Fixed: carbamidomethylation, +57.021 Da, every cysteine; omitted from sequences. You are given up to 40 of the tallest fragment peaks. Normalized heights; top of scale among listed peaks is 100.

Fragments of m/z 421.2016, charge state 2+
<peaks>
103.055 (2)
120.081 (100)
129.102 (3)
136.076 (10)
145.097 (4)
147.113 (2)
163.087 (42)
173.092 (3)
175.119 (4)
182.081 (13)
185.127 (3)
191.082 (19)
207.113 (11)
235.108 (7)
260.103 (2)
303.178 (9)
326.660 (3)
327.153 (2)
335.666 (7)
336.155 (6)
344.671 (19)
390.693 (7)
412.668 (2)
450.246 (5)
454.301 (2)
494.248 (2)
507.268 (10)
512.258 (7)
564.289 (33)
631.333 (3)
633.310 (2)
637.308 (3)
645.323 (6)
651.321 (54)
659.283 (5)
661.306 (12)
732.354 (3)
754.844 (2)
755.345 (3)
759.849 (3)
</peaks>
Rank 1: [Carbamyl]-FSGGFGAR [confident, 99%]
Molecular formula: C37H52N12O11; Calculated monoisotopic mass: 840.3879 Da; Explained intensity: 64%; Measured neutral mass: 840.389 Da; Order not fixed by the main ion series: G6-A7
Interpreted peaks:
<peaks>
103.055 (2) <unassigned>
120.081 (100) <imm(F)>
129.102 (3) <unassigned>
136.076 (10) <unassigned>
145.097 (4) <unassigned>
147.113 (2) <unassigned>
163.087 (42) <a1>
173.092 (3) <unassigned>
175.119 (4) <y1>
182.081 (13) <unassigned>
185.127 (3) <unassigned>
191.082 (19) <b1>
207.113 (11) <unassigned>
235.108 (7) <unassigned>
260.103 (2) <b2-H2O>
303.178 (9) <y3>
326.660 (3) <unassigned>
327.153 (2) <unassigned>
335.666 (7) <unassigned>
336.155 (6) <unassigned>
344.671 (19) <unassigned>
390.693 (7) <unassigned>
412.668 (2) <unassigned>
450.246 (5) <y4>
454.301 (2) <unassigned>
494.248 (2) <unassigned>
507.268 (10) <y5>
512.258 (7) <unassigned>
564.289 (33) <y6>
631.333 (3) <unassigned>
633.310 (2) <y7-H2O>
637.308 (3) <unassigned>
645.323 (6) <unassigned>
651.321 (54) <y7>
659.283 (5) <unassigned>
661.306 (12) <unassigned>
732.354 (3) <unassigned>
754.844 (2) <unassigned>
755.345 (3) <unassigned>
759.849 (3) <unassigned>
</peaks>

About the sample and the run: The sample was prepared from Homo sapiens. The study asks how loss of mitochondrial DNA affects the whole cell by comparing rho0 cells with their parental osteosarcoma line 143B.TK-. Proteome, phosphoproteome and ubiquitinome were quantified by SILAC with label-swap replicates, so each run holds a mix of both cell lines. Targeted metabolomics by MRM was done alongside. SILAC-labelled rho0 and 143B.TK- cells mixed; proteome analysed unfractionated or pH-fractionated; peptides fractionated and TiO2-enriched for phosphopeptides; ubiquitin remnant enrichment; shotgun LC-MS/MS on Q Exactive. The enzyme used for digestion was trypsin. Acquired with HCD fragmentation.